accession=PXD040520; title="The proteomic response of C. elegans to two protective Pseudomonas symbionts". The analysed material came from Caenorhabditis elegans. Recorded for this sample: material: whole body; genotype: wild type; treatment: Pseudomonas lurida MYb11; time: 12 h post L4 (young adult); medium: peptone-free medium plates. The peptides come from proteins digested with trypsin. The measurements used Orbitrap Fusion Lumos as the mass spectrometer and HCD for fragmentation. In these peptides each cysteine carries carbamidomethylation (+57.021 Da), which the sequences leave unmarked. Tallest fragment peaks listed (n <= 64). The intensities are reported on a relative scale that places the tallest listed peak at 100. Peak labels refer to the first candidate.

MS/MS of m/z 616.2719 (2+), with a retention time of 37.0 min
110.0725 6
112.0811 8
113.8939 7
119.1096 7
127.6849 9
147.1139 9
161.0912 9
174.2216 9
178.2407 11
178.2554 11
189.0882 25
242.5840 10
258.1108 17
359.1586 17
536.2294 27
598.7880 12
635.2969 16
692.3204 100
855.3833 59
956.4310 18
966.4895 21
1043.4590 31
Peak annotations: y4 = 536.2294, y5 = 635.2969, y6 = 692.3204, y7 = 855.3833, y8 = 956.4310, y9 = 1043.4590, b2 = 189.0882, b3-H2O = 258.1108, b4-H2O = 359.1586, a2 = 161.0912
Candidate sequences:
- STSTYGVCSNR	0.99
Mods: only the fixed ones
Theoretical neutral mass: 1230.5299 Da
Precursor error: -0.5 ppm
Bonds covered: 6 of 10
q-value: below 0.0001
Protein's organism: Caenorhabditis elegans
Observed mass: 1230.529 Da